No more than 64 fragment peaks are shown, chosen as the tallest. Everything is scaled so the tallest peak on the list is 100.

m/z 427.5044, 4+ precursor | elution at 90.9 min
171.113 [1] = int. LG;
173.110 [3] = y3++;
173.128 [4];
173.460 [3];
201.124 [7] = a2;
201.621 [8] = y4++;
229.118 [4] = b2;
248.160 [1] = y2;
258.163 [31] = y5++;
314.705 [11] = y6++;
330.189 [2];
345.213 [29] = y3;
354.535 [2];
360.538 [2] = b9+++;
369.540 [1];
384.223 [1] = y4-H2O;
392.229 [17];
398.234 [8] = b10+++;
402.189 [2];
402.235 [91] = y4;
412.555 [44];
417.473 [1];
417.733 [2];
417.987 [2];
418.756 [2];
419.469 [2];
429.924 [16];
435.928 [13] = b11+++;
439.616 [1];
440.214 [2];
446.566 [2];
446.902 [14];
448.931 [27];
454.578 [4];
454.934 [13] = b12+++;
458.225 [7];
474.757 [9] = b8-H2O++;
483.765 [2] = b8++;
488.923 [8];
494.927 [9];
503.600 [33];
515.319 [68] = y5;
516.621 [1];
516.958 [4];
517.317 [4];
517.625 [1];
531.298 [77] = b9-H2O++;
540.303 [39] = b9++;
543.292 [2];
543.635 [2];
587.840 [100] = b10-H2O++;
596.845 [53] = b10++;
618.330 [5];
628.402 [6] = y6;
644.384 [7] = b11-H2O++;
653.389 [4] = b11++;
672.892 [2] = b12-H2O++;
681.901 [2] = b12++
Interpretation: EVHYARPIIILGPTK, firm, 99%
Modifications: none; Chemical formula: C80H131N21O20; Calculated mass: 1705.9879 Da; Explained intensity: 72%; Bond coverage: 7 of 14; Source protein: Disks large homolog 4 (Dlg4, Q62108); Measured neutral mass: 1705.988 Da; Order not shown by the fragments: E1-V2, H3-I8, T14-K15

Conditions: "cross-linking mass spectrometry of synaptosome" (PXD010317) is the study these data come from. Sample from Mus musculus. The sample: run type: fraction series; strain: C57BL/6; material: hippocampus; extract: synaptosome fraction; treatment: DSSO cross-linking; fraction: SCX fraction 19. The proteins were cleaved with trypsin. Which instrument and fragmentation? LTQ Orbitrap Elite and CID.